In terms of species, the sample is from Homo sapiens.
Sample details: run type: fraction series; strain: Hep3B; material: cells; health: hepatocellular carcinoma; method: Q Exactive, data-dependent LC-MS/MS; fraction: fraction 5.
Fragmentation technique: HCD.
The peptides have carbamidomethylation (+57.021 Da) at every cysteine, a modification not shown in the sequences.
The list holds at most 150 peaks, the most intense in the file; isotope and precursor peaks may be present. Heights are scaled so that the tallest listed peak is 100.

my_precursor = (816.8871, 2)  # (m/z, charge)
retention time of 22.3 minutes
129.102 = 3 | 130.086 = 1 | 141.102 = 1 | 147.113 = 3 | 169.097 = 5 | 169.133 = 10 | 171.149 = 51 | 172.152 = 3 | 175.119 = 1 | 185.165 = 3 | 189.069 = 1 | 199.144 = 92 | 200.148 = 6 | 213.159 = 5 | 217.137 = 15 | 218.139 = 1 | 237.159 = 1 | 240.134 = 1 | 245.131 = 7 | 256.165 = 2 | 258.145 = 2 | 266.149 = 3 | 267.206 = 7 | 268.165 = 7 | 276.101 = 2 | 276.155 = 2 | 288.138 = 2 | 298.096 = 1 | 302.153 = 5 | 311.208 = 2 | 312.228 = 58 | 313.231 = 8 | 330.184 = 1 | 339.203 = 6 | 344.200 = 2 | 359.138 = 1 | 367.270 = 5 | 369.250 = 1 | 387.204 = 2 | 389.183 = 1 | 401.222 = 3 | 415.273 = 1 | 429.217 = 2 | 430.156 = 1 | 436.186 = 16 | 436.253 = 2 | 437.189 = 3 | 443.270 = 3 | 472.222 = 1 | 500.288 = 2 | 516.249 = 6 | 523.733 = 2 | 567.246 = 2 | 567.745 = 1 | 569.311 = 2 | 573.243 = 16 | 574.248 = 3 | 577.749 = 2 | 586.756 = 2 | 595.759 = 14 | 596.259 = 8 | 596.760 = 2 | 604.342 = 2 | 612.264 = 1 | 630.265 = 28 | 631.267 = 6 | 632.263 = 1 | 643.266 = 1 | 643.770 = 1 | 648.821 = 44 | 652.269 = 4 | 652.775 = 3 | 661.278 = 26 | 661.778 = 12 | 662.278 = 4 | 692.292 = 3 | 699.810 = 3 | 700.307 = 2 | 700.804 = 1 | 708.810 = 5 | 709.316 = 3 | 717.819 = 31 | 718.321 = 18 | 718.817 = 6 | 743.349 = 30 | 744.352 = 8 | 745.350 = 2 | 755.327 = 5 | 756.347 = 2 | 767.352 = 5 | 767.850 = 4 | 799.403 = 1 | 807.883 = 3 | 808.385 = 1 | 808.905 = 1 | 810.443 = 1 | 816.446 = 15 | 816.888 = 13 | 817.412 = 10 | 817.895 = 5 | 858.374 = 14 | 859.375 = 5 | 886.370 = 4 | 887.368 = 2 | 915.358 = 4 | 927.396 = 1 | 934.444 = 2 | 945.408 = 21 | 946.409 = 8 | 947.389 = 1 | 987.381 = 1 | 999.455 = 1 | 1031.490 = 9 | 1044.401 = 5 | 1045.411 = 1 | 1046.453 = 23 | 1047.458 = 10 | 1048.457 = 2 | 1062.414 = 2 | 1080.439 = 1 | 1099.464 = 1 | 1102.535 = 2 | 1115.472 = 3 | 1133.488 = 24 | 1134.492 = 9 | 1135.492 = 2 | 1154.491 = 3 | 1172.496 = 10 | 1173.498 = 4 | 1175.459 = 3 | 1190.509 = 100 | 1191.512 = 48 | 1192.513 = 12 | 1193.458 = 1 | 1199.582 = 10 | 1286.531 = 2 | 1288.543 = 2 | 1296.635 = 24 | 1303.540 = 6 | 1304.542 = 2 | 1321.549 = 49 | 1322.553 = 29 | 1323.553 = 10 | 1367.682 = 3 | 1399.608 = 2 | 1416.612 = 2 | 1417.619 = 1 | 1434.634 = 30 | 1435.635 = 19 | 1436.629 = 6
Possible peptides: {"VVLMGSTSDLGHCEK": "confident"}
Calculated monoisotopic mass: 1631.7647 Da | Intensity explained: 80% | Taxon: Homo sapiens | Precursor neutral mass: 1631.760 Da | Residues the ladder does not order: none
Matched peaks: 129.102 -> y1-H2O, 130.086 -> y1-NH3, 147.113 -> y1, 171.149 -> a2, 172.152 -> a2 13C, 185.165 -> int. VL-CO, 189.069 -> int. MG, 199.144 -> b2, 200.148 -> b2 13C, 213.159 -> int. VL, 217.137 -> int. LM-CO, 218.139 -> int. LM-CO 13C, 245.131 -> int. LM, 258.145 -> y2-H2O, 276.101 -> int. MGS, 276.155 -> y2, 298.096 -> int. HC, 302.153 -> int. LMG, 312.228 -> b3, 313.231 -> b3 13C, 344.200 -> int. VLM, 389.183 -> int. LMGS, 401.222 -> int. VLMG, 415.273 -> a4, 436.186 -> y3, 437.189 -> y3 13C, 443.270 -> b4, 500.288 -> b5, 523.733 -> y9^2, 567.246 -> y10^2, 567.745 -> y10^2 13C, 569.311 -> b6-H2O, 573.243 -> y4, 574.248 -> y4 13C, 586.756 -> y11-H2O^2, 595.759 -> y11^2, 596.259 -> y11^2 13C, 596.760 -> y11^2 13C2, 630.265 -> y5, 631.267 -> y5 13C, 652.269 -> y12-H2O^2, 652.775 -> y12-H2O^2 13C, 661.278 -> y12^2, 661.778 -> y12^2 13C, 662.278 -> y12^2 13C2, 708.810 -> y13-H2O^2, 709.316 -> y13-H2O^2 13C, 717.819 -> y13^2, 718.321 -> y13^2 13C, 718.817 -> y13^2 13C2, 743.349 -> y6, 744.352 -> y6 13C, 745.350 -> y6 13C2, 767.352 -> y14^2, 767.850 -> y14^2 13C, 807.883 -> p-H2O^2, 808.385 -> p-H2O^2 13C, 816.888 -> p^2, 858.374 -> y7, 859.375 -> y7 13C, 927.396 -> y8-H2O, 945.408 -> y8, 946.409 -> y8 13C, 1046.453 -> y9, 1047.458 -> y9 13C, 1048.457 -> y9 13C2, 1115.472 -> y10-H2O, 1133.488 -> y10, 1134.492 -> y10 13C, 1135.492 -> y10 13C2, 1172.496 -> y11-H2O, 1173.498 -> y11-H2O 13C, 1190.509 -> y11, 1191.512 -> y11 13C, 1192.513 -> y11 13C2, 1303.540 -> y12-H2O, 1304.542 -> y12-H2O 13C, 1321.549 -> y12, 1322.553 -> y12 13C, 1323.553 -> y12 13C2, 1416.612 -> y13-H2O, 1417.619 -> y13-H2O 13C, 1434.634 -> y13, 1435.635 -> y13 13C, 1436.629 -> y13 13C2